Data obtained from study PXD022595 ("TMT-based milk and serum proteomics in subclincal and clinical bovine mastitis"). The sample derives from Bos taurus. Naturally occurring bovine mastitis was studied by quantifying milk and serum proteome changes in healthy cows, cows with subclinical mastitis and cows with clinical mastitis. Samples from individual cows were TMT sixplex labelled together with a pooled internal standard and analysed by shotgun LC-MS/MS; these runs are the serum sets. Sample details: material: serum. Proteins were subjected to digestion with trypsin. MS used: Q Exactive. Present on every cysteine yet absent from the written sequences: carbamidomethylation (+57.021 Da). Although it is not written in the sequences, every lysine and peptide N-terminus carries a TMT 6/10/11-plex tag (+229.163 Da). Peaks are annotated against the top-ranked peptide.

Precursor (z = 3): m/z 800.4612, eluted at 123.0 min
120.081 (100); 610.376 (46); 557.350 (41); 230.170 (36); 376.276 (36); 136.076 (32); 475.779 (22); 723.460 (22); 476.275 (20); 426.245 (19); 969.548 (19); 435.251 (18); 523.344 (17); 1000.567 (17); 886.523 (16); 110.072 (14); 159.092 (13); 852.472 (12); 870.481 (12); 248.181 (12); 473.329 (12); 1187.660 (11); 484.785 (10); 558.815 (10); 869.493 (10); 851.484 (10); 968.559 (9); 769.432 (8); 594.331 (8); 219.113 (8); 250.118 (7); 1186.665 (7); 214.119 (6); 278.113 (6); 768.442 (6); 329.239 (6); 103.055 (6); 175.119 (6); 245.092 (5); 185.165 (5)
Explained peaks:
y1+	376.276
y2+	523.344
y3+	610.376
y4+	723.460
y5+	886.523
y6+	1000.567
b1+	329.239
b3+	557.350
b5+	768.442
b6+	869.493
b7+	968.559
b9+	1186.665
y5-NH3++	435.251
b6-H2O+	851.484
b6-NH3+	852.472
int VN	214.119
int FA	219.113
int NY-CO	250.118
int NY	278.113
F immonium	120.081
Y immonium	136.076
cleaved tag	230.170
b9+ M+1	1187.660
Shortlist:
1. VLDPNTVFALVNYISFK picked at isotope +1 (confidence 30%)
2. VLDPN[+0.9840]TVFALVNYISFK (confidence 10%)
Deamidation and a 13C precursor both add about 1 Da.
Measured neutral mass: 2398.362 Da (M+1 peak)